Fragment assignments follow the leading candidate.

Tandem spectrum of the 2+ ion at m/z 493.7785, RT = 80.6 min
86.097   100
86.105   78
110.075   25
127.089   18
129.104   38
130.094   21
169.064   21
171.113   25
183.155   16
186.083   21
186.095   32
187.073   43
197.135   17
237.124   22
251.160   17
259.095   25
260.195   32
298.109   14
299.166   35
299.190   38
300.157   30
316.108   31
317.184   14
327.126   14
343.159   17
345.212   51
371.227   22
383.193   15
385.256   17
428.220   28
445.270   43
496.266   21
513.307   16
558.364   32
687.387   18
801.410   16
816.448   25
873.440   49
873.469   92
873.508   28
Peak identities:
mz,ion
260.195,y2 +LK
445.270,y4 +GQ
558.364,y5 +I
816.448,y7 +EE
873.469,y8 +G
171.113,b2 +IG
300.157,b3 +E
129.104,y1-H2O
371.227,y3-NH3
428.220,EIGQ internal
86.097,imm. L/I
Peptide candidates:
1. IGEEIGQLK: 0.99
Mods: none; Formula: C43H75N11O15; Monoisotopic mass: 985.5444 Da; Mass error: -2.0 ppm; Share of listed intensity explained: 38%; Bond coverage: 6 of 8; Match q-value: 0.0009; From protein: Acetate kinase (ackA, Q9ZKU5); Observed mass: 985.542 Da; Order taken from the database: G6-Q7, L8-K9

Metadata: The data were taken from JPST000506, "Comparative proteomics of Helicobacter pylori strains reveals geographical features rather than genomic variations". Sample details: organism: Helicobacter pylori. Digestion was done with trypsin.